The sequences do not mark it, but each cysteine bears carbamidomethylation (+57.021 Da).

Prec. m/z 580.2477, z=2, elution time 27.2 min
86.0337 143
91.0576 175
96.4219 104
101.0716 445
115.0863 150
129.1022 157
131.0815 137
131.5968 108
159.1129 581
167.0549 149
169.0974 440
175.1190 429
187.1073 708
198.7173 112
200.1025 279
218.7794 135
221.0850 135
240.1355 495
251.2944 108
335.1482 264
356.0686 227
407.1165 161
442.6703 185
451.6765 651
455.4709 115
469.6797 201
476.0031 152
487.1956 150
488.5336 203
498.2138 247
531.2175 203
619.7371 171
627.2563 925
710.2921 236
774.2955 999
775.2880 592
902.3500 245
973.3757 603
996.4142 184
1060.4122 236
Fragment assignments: {"y1": 175.1190, "y2": 335.1482, "y3": 498.2138, "y4": 627.2563, "y5": 774.2955, "y6": 902.3500, "y6 2+": 451.6765, "y7": 973.3757, "y7 2+": 487.1956, "y8": 1060.4122, "b2": 187.1073, "y5-CH4SO": 710.2921, "y6-H2O 2+": 442.6703, "y8-CH4SO": 996.4142, "b2-H2O": 169.0974, "b3-H2O": 240.1355, "a2": 159.1129, "int. AQ": 200.1025, "imm. Q": 101.0716}
Best candidate: VSAQM[+15.9949]EYCR
P(correct): 99%
Also possible: none
Formula: C46H74N14O17S2 | Calculated mass: 1158.4798 Da | Matched intensity: 70% | Protein's organism: Homo sapiens | Observed mass: 1158.481 Da | Order not fixed by the main ion series: none

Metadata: Species sampled: Homo sapiens. Fragment ions were generated by HCD.